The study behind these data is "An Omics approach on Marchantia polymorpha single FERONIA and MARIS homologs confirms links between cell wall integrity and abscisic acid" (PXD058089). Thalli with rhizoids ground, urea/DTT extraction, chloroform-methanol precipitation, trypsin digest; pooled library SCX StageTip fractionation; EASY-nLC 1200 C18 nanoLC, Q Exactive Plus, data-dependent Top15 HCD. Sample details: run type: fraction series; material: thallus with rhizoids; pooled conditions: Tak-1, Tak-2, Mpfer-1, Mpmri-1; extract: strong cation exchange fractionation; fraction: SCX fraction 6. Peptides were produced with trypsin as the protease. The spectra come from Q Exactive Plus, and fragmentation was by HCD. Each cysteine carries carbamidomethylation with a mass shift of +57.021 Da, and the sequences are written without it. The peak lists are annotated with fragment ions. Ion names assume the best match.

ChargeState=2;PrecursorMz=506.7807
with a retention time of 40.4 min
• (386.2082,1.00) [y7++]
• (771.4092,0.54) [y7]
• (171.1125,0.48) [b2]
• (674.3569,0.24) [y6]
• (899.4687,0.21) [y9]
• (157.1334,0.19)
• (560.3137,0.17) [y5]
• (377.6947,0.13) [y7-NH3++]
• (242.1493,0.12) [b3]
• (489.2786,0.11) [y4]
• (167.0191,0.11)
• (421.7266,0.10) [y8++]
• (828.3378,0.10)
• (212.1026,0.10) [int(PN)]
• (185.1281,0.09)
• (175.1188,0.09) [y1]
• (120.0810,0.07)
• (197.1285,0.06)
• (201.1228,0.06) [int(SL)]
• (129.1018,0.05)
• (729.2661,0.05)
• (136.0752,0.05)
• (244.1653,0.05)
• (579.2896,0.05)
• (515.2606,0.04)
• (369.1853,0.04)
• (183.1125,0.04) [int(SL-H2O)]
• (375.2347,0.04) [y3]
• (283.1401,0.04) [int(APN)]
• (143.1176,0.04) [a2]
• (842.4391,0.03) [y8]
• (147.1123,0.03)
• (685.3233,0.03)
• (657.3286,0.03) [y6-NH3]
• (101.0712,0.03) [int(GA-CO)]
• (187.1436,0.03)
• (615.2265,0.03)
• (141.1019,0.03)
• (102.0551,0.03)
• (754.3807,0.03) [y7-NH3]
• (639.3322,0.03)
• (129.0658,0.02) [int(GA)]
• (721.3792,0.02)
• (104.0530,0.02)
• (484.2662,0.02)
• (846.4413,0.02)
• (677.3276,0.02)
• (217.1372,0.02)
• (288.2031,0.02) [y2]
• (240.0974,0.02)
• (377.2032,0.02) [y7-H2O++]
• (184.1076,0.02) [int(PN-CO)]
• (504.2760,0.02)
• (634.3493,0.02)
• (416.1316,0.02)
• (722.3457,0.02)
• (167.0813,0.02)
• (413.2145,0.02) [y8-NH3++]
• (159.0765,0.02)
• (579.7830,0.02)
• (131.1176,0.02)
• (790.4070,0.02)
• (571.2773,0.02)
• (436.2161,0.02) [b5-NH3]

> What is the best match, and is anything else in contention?
LGAPNANSLR
Chance of being right: 99%

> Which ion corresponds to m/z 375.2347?
The ion observed at m/z 375.2347 is y3. It represents the last 3 residues (SLR), charge 1+.

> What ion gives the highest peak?
m/z 386.2082 is identified as y7++, representing the last 7 residues (PNANSLR), charge 2+.